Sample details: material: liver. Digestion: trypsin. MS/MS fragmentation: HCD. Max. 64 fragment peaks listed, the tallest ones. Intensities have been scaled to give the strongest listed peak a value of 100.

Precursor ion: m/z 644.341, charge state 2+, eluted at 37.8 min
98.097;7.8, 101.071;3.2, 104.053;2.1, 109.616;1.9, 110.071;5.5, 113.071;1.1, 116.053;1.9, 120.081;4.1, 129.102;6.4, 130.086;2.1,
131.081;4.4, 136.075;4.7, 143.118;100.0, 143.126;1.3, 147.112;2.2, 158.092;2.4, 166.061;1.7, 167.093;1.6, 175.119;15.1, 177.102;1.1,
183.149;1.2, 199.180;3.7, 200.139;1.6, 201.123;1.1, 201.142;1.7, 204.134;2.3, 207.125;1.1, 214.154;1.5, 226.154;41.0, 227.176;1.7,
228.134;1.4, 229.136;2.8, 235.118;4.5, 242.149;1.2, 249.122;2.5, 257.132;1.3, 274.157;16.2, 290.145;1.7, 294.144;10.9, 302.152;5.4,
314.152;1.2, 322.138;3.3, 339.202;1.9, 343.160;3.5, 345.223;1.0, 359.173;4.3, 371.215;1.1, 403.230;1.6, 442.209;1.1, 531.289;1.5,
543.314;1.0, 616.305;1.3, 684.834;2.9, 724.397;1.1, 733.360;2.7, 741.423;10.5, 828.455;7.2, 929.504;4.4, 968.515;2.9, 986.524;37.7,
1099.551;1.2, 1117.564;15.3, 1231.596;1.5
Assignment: [Carbamidomethyl]-IMGTSPLQIDR [80%]
Observed mass: 1286.667 Da
Peaks accounted for: y1 175.119; y2 290.145; y3 403.230; y4 531.289; y6 741.423; y6++ 371.215; y7 828.455; y8 929.504; y9 986.524; y10 1117.564; b2 302.152; b3 359.173; y1-NH3 158.092; y6-NH3 724.397; y9-H2O 968.515; y10-H2O 1099.551; b4-H2O 442.209; a1 143.118; a2 274.157; internal LQ-CO 214.154; internal LQ 242.149; internal PLQ 339.202; internal GTSP 343.160; Imm-Q 101.071; Imm-M 104.053